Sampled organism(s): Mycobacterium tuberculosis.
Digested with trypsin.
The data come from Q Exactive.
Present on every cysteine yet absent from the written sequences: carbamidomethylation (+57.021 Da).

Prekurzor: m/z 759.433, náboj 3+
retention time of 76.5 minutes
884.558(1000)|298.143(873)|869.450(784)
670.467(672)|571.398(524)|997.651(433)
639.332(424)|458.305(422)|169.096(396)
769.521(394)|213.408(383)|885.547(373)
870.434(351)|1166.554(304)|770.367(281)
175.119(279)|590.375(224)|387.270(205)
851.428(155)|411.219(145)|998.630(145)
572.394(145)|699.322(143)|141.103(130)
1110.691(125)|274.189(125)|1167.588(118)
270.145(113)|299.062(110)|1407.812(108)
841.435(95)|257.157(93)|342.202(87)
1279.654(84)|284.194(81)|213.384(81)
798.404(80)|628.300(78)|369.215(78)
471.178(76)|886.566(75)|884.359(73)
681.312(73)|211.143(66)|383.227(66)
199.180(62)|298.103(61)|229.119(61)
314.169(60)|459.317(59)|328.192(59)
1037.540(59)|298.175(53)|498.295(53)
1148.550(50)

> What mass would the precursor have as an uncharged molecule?
2275.277 Da, i.e. (m/z − 1.00728) × 3.

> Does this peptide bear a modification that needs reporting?
None.

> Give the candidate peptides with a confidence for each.
- APLSASGDAVPAELLDVVLAIVR [99%]

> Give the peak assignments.
  884.56 y8+
  298.14 int. PAE
  869.45 b10+
  670.47 y6+
  571.40 y5+
  997.65 y9+
  639.33 int. PAELLD
  458.31 y4+
  169.10 b2+
  769.52 y7+
  1166.55 b13+
  770.37 b9+
  175.12 y1+
  387.27 y3+
  851.43 b10-H2O+
  699.32 b8+
  141.10 a2+
  274.19 y2+
  257.16 y2-NH3+
  342.20 int. LLD
  1279.65 b14+
  369.22 b4+
  681.31 b8-H2O+
  211.14 int. PL
  229.12 int. LD
  314.17 int. AEL
  1037.54 b12+
  298.18 int. PLS
  1148.55 b13-H2O+

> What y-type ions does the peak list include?
y1, y2, y3, y4, y5, y6, y7, y8 and y9.

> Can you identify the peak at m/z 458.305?
The peak at m/z 458.305 is y4+: the last 4 residues (AIVR), charge 1+.

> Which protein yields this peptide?
Uncharacterized protein Rv2226 (Rv2226, P9WLH9), residues 92 to 114.